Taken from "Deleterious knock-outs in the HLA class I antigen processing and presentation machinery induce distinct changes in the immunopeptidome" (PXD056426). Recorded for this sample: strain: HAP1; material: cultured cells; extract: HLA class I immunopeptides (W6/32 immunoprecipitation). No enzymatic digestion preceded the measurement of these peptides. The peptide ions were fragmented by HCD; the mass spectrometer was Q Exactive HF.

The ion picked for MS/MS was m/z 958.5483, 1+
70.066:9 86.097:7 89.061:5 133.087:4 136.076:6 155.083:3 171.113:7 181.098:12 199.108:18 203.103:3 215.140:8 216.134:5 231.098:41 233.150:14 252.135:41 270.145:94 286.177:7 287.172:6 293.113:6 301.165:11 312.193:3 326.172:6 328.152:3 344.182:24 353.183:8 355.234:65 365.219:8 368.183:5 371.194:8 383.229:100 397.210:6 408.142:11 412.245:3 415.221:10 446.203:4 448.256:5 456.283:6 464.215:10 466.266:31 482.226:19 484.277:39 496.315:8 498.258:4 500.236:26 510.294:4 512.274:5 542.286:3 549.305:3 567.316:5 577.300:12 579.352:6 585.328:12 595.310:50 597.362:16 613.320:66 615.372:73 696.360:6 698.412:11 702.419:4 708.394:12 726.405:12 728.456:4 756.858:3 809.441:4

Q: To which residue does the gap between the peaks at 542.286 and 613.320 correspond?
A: The residue matching the gap of 71.034 is alanine (A), residue mass 71.037.

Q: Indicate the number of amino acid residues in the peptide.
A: Length: 9 residues.

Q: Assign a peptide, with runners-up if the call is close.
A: TEIPTAITI (confidence 0.99)

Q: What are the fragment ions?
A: 70.07 -> imm. P, 86.10 -> imm. L/I, 203.10 -> a2, 215.14 -> y2-H2O, 231.10 -> b2, 233.15 -> y2, 252.14 -> internal-PTA-H2O, 270.15 -> internal-PTA, 286.18 -> internal-TAI, 312.19 -> internal-IPT, 344.18 -> b3, 383.23 -> internal-IPTA, 484.28 -> internal-PTAIT, 542.29 -> b5, 585.33 -> a6, 595.31 -> b6-H2O, 597.36 -> y6-H2O, 613.32 -> b6, 615.37 -> y6, 698.41 -> a7, 708.39 -> b7-H2O, 726.41 -> b7, 728.46 -> y7, 809.44 -> b8-H2O

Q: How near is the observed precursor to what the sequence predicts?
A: Referenced to the computed m/z of 958.5455, the error is +2.9 ppm.

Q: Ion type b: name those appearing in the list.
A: b2, b3, b5, b6 and b7.